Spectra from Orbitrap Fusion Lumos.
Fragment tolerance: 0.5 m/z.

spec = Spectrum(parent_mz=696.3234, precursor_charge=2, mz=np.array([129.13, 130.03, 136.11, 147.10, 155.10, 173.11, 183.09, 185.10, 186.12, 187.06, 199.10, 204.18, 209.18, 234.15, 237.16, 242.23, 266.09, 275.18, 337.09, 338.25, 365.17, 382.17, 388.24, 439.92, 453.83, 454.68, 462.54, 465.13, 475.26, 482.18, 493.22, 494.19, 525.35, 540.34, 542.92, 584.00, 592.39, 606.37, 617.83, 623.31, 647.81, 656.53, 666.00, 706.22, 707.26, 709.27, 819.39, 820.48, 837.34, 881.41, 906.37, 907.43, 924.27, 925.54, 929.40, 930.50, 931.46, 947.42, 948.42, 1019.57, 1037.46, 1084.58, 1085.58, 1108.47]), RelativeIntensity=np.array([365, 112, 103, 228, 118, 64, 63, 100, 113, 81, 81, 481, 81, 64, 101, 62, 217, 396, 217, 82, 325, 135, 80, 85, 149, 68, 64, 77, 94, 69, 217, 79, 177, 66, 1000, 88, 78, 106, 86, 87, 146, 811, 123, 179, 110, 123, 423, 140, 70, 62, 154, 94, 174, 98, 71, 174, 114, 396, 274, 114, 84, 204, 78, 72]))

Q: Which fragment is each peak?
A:
m/z 129.13: b2 or y1-H2O
m/z 147.10: y1
m/z 186.12: y2-H2O
m/z 204.18: y2
m/z 275.18: y3
m/z 365.17: b4
m/z 388.24: y4
m/z 453.83: b9-H3PO4 2+
m/z 475.26: b5-H2O
m/z 493.22: b5
m/z 494.19: b5 M+1
m/z 606.37: b6
m/z 623.31: b12 2+ or y11-H2O 2+
m/z 647.81: p-H3PO4 2+
m/z 709.27: b7
m/z 819.39: b8-H2O
m/z 820.48: b8-H2O M+1
m/z 837.34: b8
m/z 881.41: y8-H2O
m/z 906.37: b9-H3PO4
m/z 907.43: b9-H3PO4 M+1
m/z 929.40: y9-H3PO4
m/z 1019.57: b10-H3PO4

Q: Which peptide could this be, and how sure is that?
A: GAVHQLCQS(ph)LAGK 99%

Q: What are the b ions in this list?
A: b4, b5, b6, b7 and b8.